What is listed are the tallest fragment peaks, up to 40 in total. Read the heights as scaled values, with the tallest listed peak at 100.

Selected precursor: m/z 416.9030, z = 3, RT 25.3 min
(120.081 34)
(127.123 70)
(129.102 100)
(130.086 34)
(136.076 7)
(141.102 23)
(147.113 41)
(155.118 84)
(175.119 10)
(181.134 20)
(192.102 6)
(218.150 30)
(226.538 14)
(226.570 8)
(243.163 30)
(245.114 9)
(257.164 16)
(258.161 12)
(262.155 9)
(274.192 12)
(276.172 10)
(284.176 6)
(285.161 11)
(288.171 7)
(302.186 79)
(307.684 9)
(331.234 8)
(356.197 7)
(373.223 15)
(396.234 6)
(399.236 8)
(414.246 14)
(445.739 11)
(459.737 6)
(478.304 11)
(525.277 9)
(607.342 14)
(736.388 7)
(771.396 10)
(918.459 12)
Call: RKEVEEFLAK (confidence 99%)
Modifications: none
Molecular formula: C56H93N15O17
Calculated monoisotopic mass: 1247.6874 Da
Cleavages seen: 7 of 9
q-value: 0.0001
Neutral mass: 1247.687 Da
Ions assigned:
129.10  y1-H2O
147.11  y1
130.09  y1-NH3
120.08  immonium F
218.15  y2
257.16  b4 2+
607.34  y5
414.25  b3
918.46  b7
478.30  y4
771.40  b6
331.23  y3
736.39  y6
396.23  b3-H2O
459.74  b7 2+

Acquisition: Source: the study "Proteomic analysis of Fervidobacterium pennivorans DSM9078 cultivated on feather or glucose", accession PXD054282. Sample source (organism): Fervidobacterium pennivorans DSM 9078. Digested with trypsin. The mass spectrometer was Orbitrap Exploris 480.